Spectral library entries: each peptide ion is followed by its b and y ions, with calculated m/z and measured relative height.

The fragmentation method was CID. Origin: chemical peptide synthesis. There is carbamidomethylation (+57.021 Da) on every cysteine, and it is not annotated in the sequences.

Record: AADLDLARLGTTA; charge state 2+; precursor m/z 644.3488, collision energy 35
BEGIN PEAKS
191.1026|7 [y2]
258.1085|15 [b3]
292.1503|16 [y3]
349.1718|7 [y4]
371.1925|13 [b4]
401.7427|4 [y8++]
413.7245|4 [b8++]
459.2562|2 [y9++]
462.2558|53 [y5]
470.2665|2 [b9++]
486.2195|27 [b5]
498.7773|7 [b10++]
515.7982|7 [y10++]
549.3011|27 [b11++]
573.3117|27 [y11++]
599.3035|65 [b6]
608.8303|9 [y12++]
618.3569|93 [y6]
670.3406|45 [b7]
689.3940|87 [y7]
802.4781|40 [y8]
826.4418|100 [b8]
917.5051|58 [y9]
939.5258|82 [b9]
996.5472|75 [b10]
1030.5891|11 [y10]
1097.5950|58 [b11]
1145.6161|7 [y11]
END PEAKS

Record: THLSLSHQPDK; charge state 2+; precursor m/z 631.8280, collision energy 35
BEGIN PEAKS
239.1139|44 [b2]
262.1397|6 [y2]
312.6586|1 [y5++]
352.1979|44 [b3]
359.1925|40 [y3]
439.2299|10 [b4]
452.7354|6 [b8++]
487.2511|7 [y4]
501.2618|3 [b9++]
512.7747|9 [y9++]
552.3140|11 [b5]
558.7753|21 [b10++]
581.3042|19 [y10++]
624.3100|24 [y5]
639.3461|3 [b6]
711.3420|39 [y6]
776.4050|11 [b7]
824.4261|20 [y7]
904.4636|69 [b8]
911.4581|86 [y8]
1001.5163|3 [b9]
1024.5422|100 [y9]
1116.5432|16 [b10]
END PEAKS

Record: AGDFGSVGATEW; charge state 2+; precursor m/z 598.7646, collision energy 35
BEGIN PEAKS
205.0972|34 [y1]
244.0928|7 [b3]
334.1397|9 [y2]
391.1612|10 [b4]
435.1874|37 [y3]
448.1827|27 [b5]
506.2245|13 [y4]
535.2147|30 [b6]
563.2460|64 [y5]
634.2831|55 [b7]
662.3144|30 [y6]
691.3046|15 [b8]
749.3464|11 [y7]
762.3417|58 [b9]
806.3679|29 [y8]
863.3893|22 [b10]
953.4363|12 [y9]
992.4319|100 [b11]
1068.4633|3 [y10]
END PEAKS

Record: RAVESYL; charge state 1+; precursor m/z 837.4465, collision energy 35
BEGIN PEAKS
295.1652|3 [y2]
327.2139|16 [b3]
456.2565|100 [b4]
543.2885|21 [b5]
610.3083|3 [y5]
681.3454|1 [y6]
706.3519|53 [b6]
END PEAKS

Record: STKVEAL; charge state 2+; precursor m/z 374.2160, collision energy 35
BEGIN PEAKS
132.1019|30 [y1]
189.0870|26 [b2]
203.1390|20 [y2]
273.1501|6 [b5++]
308.6687|10 [b6++]
317.1819|4 [b3]
330.7000|19 [y6++]
332.1816|3 [y3]
416.2504|6 [b4]
431.2500|7 [y4]
545.2930|29 [b5]
559.3450|75 [y5]
616.3301|100 [b6]
660.3926|3 [y6]
END PEAKS

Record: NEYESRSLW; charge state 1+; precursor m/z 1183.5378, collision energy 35
BEGIN PEAKS
407.1561|9 [b3]
536.1987|8 [b4]
561.3143|5 [y4]
623.2308|5 [b5]
648.3464|82 [y5]
777.3890|4 [y6]
779.3318|34 [b6]
866.3639|18 [b7]
940.4523|100 [y7]
979.4479|24 [b8]
1069.4949|8 [y8]
END PEAKS

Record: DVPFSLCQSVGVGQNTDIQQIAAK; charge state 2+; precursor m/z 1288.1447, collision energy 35
BEGIN PEAKS
402.2711|2 [y4]
530.3297|3 [y5]
658.3882|8 [y6]
659.3399|3 [b6]
721.8835|1 [y14++]
771.4723|8 [y7]
819.3705|2 [b7]
886.4993|7 [y8]
947.4291|5 [b8]
958.9784|2 [y18++]
987.5469|7 [y9]
1015.5204|2 [y19++]
1034.4612|6 [b9]
1059.0364|3 [y20++]
1101.5898|13 [y10]
1132.5706|1 [y21++]
1133.5295|15 [b10]
1181.0970|100 [y22++]
1190.5510|8 [b11]
1229.6484|6 [y11]
1230.6312|5 [y23++]
1346.6409|2 [b13]
1385.7383|10 [y13]
1442.7598|70 [y14]
1474.6995|3 [b14]
1541.8282|11 [y15]
1588.7424|2 [b15]
1628.8602|13 [y16]
1689.7900|2 [b16]
1756.9188|3 [y17]
1804.8170|1 [b17]
1916.9495|6 [y18]
1917.9011|8 [b18]
END PEAKS

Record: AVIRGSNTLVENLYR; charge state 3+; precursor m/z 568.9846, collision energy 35
BEGIN PEAKS
175.1190|6 [y1]
226.1368|2 [y3++]
283.1583|1 [y4++]
284.1969|1 [b3]
338.1823|36 [y2]
347.6796|6 [y5++]
397.2138|34 [y6++]
400.2247|17 [b8++]
440.2980|4 [b4]
451.2664|12 [y3]
453.7558|10 [y7++]
456.7667|55 [b9++]
497.3195|35 [b5]
504.2797|4 [y8++]
506.3009|84 [b10++]
561.3011|14 [y9++]
565.3093|8 [y4]
584.3515|2 [b6]
604.8171|4 [y10++]
627.8437|14 [b12++]
633.3279|1 [y11++]
684.3857|44 [b13++]
694.3519|83 [y5]
698.3944|6 [b7]
711.3784|2 [y12++]
765.9174|13 [b14++]
767.9205|7 [y13++]
793.4203|100 [y6]
799.4421|35 [b8]
906.5043|4 [y7]
912.5261|38 [b9]
1011.5945|5 [b10]
END PEAKS

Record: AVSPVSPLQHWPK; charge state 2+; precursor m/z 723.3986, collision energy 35
BEGIN PEAKS
244.1656|4 [y2]
258.1448|2 [b3]
355.1976|1 [b4]
430.2449|7 [y3]
454.2660|2 [b5]
496.7693|9 [y8++]
541.2980|3 [b6]
546.3035|2 [y9++]
567.3038|4 [y4]
594.8298|98 [y10++]
638.3508|100 [b7]
687.8801|2 [y12++]
695.3624|5 [y5]
808.4464|1 [y6]
879.4935|2 [b9]
905.4992|29 [y7]
992.5312|25 [y8]
1016.5524|11 [b10]
1091.5996|4 [y9]
1188.6523|11 [y10]
1202.6317|12 [b11]
1275.6844|4 [y11]
END PEAKS

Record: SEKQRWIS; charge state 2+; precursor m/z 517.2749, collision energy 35
BEGIN PEAKS
217.0819|15 [b2]
219.1339|3 [y2]
345.1768|3 [b3]
405.2133|1 [y3]
408.2116|12 [b6++]
409.2376|61 [y6++]
464.7536|100 [b7++]
473.2354|19 [b4]
561.3143|10 [y4]
629.3365|7 [b5]
689.3729|27 [y5]
815.4158|7 [b6]
817.4679|10 [y6]
928.4999|2 [b7]
END PEAKS

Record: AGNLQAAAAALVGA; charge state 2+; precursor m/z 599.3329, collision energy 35
BEGIN PEAKS
243.1088|3 [b3]
246.1448|15 [y3]
356.1928|6 [b4]
359.2289|27 [y4]
430.2660|48 [y5]
484.2514|27 [b5]
501.3031|100 [y6]
555.2885|73 [b6]
572.3402|76 [y7]
626.3256|36 [b7]
643.3774|15 [y8]
697.3628|82 [b8]
714.4145|18 [y9]
768.3999|58 [b9]
839.4370|45 [b10]
842.4730|9 [y10]
952.5211|64 [b11]
955.5571|3 [y11]
1051.5895|30 [b12]
END PEAKS